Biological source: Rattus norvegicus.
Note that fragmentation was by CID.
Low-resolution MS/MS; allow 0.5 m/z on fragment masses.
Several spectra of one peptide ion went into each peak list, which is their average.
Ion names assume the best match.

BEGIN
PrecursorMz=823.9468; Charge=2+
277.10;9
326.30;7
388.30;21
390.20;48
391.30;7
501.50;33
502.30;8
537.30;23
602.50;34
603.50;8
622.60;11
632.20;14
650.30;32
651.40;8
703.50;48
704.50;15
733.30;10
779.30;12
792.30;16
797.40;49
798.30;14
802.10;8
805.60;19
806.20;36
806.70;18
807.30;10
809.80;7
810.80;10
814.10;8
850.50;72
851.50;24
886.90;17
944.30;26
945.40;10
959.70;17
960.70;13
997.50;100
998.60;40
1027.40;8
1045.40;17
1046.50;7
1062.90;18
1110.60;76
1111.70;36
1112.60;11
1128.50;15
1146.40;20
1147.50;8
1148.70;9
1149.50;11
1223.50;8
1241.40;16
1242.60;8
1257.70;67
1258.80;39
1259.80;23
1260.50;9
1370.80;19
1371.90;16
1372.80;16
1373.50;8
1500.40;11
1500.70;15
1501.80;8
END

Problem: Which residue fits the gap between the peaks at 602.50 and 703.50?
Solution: Gap: 101.00 | Match: threonine (T) | Residue mass: 101.05

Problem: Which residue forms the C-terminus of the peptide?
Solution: Lysine, K.

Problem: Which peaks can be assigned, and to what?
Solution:
  388.30 y3 +LQK
  501.50 y4 +L
  602.50 y5 +T
  703.50 y6 +T
  850.50 y7 +F
  997.50 y8 +F
  1110.60 y9 +L
  1257.70 y10 +F
  1370.80 y11 +L
  277.10 b2 +M(ox)E
  390.20 b3 +L
  537.30 b4 +F
  650.30 b5 +L
  797.40 b6 +F
  944.30 b7 +F
  1045.40 b8 +T
  1146.40 b9 +T
  1500.70 b12 +LLQ
  632.20 b5-H2O
  779.30 b6-H2O
  1027.40 b8-H2O
  1128.50 b9-H2O
  391.30 b3+i
  603.50 y5+i
  651.40 b5+i
  704.50 y6+i
  798.30 b6+i
  851.50 y7+i
  945.40 b7+i
  998.60 y8+i
  1046.50 b8+i
  1111.70 y9+i
  1147.50 b9+i
  1258.80 y10+i
  1371.90 y11+i
  1501.80 b12+i

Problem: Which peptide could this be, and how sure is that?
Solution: M(ox)ELFLFFTTLLQK
P(correct): 0.99
Not ruled out: none found

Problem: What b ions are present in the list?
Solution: b2, b3, b4, b5, b6, b7, b8, b9 and b12.

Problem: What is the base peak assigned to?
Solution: At m/z 997.50 the ion is y8, which denotes the last 8 residues (FFTTLLQK), charge 1+.